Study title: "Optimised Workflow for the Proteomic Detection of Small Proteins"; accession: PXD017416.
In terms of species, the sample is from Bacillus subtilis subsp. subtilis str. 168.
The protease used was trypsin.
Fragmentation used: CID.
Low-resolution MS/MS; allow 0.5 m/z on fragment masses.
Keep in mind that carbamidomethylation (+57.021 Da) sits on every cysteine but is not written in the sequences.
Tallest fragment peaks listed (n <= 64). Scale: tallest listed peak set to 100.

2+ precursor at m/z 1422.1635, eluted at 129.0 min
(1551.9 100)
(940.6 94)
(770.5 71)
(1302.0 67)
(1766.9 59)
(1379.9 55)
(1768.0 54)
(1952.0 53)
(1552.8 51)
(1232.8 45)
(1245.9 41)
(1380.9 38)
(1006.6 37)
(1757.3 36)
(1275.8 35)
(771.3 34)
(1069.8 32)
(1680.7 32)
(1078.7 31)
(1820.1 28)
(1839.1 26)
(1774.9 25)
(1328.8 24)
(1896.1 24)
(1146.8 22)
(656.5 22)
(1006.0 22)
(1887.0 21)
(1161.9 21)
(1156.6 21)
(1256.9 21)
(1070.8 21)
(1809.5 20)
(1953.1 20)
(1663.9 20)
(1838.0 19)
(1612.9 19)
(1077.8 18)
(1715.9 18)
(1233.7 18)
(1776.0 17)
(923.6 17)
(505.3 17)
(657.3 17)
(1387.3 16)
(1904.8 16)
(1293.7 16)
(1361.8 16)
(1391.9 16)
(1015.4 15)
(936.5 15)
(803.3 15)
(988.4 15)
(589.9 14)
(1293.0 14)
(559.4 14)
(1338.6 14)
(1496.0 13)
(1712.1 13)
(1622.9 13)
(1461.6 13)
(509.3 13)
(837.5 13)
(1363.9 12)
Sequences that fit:
- AVAITYTGDGGASQGDFYEGINFAGAYK (90%)
PTMs: none
Chemical formula: C128H183N31O43
Calculated mass: 2842.3086 Da
Precursor error: +1.4 ppm
Bonds covered: 12 of 27
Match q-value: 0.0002
Source protein: Pyruvate dehydrogenase E1 component subunit alpha (pdhA, P21881)
Protein's organism: Bacillus subtilis
Explained peaks:
509.3 y5
656.5 y6
770.5 y7
940.6 y9
1069.8 y10
1232.8 y11
1379.9 y12
1551.9 y14
1766.9 y16
1838.0 y17
1952.0 y19
1302.0 y25++
1006.6 b11
1077.8 b12
1774.9 b18
923.6 y9-NH3
1361.8 y12-H2O
1887.0 b19-NH3
771.3 y7 13C
1070.8 y10 13C
1233.7 y11 13C
1380.9 y12 13C
1552.8 y14 13C
1768.0 y16 13C
1776.0 b18 13C
1839.1 y17 13C
1953.1 y19 13C